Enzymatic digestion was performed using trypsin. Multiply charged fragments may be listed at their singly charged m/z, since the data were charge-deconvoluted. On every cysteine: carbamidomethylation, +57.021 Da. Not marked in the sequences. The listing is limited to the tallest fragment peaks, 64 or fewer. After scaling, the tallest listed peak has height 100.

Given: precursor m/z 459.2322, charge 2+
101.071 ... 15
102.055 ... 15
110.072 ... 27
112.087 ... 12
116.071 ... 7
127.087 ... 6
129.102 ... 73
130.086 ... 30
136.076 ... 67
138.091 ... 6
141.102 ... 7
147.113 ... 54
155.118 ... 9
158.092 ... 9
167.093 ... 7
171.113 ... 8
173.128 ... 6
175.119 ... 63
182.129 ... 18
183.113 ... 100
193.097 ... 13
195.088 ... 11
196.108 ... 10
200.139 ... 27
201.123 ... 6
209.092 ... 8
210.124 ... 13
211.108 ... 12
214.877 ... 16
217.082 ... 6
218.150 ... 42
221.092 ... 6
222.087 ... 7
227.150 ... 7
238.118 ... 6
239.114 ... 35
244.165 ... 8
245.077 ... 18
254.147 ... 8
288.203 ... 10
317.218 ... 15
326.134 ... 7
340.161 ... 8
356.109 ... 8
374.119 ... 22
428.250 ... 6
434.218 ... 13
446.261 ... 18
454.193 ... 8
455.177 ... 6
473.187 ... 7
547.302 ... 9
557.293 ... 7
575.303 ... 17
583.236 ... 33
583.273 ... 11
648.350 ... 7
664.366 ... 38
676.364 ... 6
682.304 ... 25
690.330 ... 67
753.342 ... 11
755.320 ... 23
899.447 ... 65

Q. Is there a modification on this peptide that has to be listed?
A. No, there is none to report.

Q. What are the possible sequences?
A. QVDEEVAK
Posterior probability: 0.99

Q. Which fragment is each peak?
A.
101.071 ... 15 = a(1)
102.055 ... 15 = Imm-E
110.072 ... 27 = unknown
112.087 ... 12 = unknown
116.071 ... 7 = unknown
127.087 ... 6 = unknown
129.102 ... 73 = y(1)-H2O
130.086 ... 30 = y(1)-NH3
136.076 ... 67 = unknown
138.091 ... 6 = unknown
141.102 ... 7 = unknown
147.113 ... 54 = y(1)
155.118 ... 9 = unknown
158.092 ... 9 = unknown
167.093 ... 7 = unknown
171.113 ... 8 = unknown
173.128 ... 6 = unknown
175.119 ... 63 = unknown
182.129 ... 18 = unknown
183.113 ... 100 = unknown
193.097 ... 13 = unknown
195.088 ... 11 = unknown
196.108 ... 10 = unknown
200.139 ... 27 = a(2)
201.123 ... 6 = y(2)-NH3
209.092 ... 8 = unknown
210.124 ... 13 = b(2)-H2O
211.108 ... 12 = b(2)-NH3
214.877 ... 16 = unknown
217.082 ... 6 = unknown
218.150 ... 42 = y(2)
221.092 ... 6 = unknown
222.087 ... 7 = unknown
227.150 ... 7 = unknown
238.118 ... 6 = unknown
239.114 ... 35 = unknown
244.165 ... 8 = unknown
245.077 ... 18 = unknown
254.147 ... 8 = unknown
288.203 ... 10 = unknown
317.218 ... 15 = y(3)
326.134 ... 7 = b(3)-NH3
340.161 ... 8 = unknown
356.109 ... 8 = int. DEE-H2O
374.119 ... 22 = int. DEE
428.250 ... 6 = y(4)-H2O
434.218 ... 13 = unknown
446.261 ... 18 = y(4)
454.193 ... 8 = b(4)-H2O
455.177 ... 6 = b(4)-NH3
473.187 ... 7 = int. VDEE
547.302 ... 9 = unknown
557.293 ... 7 = y(5)-H2O
575.303 ... 17 = y(5)
583.236 ... 33 = b(5)-H2O
583.273 ... 11 = unknown
648.350 ... 7 = unknown
664.366 ... 38 = unknown
676.364 ... 6 = unknown
682.304 ... 25 = b(6)-H2O
690.330 ... 67 = y(6)
753.342 ... 11 = b(7)-H2O
755.320 ... 23 = unknown
899.447 ... 65 = unknown

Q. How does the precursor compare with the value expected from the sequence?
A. m/z calculated: 459.2324. Resulting error: -0.4 ppm.

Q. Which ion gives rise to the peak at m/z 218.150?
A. m/z 218.150 is labelled y(2), which refers to the last 2 residues (AK), charge 1+.